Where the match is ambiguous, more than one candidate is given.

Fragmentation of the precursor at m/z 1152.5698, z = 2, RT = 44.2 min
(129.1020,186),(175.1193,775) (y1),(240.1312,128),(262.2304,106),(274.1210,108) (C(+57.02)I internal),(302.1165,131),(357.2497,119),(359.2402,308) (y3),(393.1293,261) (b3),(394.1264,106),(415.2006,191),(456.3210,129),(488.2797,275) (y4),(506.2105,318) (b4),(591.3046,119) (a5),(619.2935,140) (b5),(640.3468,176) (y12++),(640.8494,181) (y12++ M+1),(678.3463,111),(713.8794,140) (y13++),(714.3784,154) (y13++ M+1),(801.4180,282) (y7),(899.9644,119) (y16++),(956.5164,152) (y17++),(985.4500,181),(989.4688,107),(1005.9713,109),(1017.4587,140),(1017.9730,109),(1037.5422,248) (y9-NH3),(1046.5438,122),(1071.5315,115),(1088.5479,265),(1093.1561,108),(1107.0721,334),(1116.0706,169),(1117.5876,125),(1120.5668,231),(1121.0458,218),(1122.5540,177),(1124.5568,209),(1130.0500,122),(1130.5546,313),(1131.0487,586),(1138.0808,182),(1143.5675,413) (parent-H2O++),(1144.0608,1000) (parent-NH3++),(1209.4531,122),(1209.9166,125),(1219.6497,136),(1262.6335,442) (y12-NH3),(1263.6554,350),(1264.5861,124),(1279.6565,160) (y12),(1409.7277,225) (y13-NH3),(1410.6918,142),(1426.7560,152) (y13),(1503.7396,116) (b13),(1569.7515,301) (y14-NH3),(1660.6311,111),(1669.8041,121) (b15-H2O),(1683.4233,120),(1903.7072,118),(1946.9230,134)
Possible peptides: {"MTC(+57.02)ILVC(+57.02)FPGAPRPSEEAIR": "90%"}
Calculated mass: 2303.1225 Da
Precursor error: +1.1 ppm
Explained intensity: 50%
Cleavages seen: 9 of 19
Precursor neutral mass: 2303.125 Da
Residues whose order the peaks leave open: M1-C3, V6-C7, P9-R13, P14-E16, A18-I19

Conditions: The experiment used HCD for fragmentation. Source: synthetic peptides.